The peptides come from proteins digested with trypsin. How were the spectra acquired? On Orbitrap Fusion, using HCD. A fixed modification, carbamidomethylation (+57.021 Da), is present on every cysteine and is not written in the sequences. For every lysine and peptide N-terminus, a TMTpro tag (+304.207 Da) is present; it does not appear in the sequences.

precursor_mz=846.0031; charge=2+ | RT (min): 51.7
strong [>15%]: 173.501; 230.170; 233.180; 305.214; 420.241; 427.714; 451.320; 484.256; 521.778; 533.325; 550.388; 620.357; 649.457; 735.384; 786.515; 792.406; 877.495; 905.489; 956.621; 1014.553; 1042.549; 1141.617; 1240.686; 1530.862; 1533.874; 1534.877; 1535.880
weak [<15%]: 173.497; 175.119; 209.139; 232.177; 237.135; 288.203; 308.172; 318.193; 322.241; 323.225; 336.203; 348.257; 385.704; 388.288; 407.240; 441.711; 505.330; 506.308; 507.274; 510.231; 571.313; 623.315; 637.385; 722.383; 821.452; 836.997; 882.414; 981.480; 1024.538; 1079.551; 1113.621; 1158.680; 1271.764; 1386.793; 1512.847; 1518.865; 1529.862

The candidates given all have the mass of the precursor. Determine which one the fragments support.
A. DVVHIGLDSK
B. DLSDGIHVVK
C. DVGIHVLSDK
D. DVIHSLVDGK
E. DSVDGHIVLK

B: DLSDGIHVVK. Tally of matched b and y ions: 4 for A, 18 for B, 4 for C, 4 for D and 5 for E.

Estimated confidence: confident
Fragment matches: {"451.320": "y1", "550.388": "y2", "1042.549": "b7", "905.489": "b6", "735.384": "b4", "786.515": "y4", "420.241": "b1", "649.457": "y3", "792.406": "b5", "956.621": "y6", "877.495": "a6", "1141.617": "b8", "305.214": "whole tag", "1240.686": "b9", "521.778": "b7++", "1014.553": "a7", "533.325": "b2", "620.357": "b3", "308.172": "int GIH", "1113.621": "a8", "407.240": "int GIHV", "1024.538": "b7-H2O", "1271.764": "y9", "836.997": "prec-H2O++", "1158.680": "y8", "237.135": "int HV", "336.203": "int HVV", "571.313": "b8++", "505.330": "a2", "209.139": "int HV-CO"}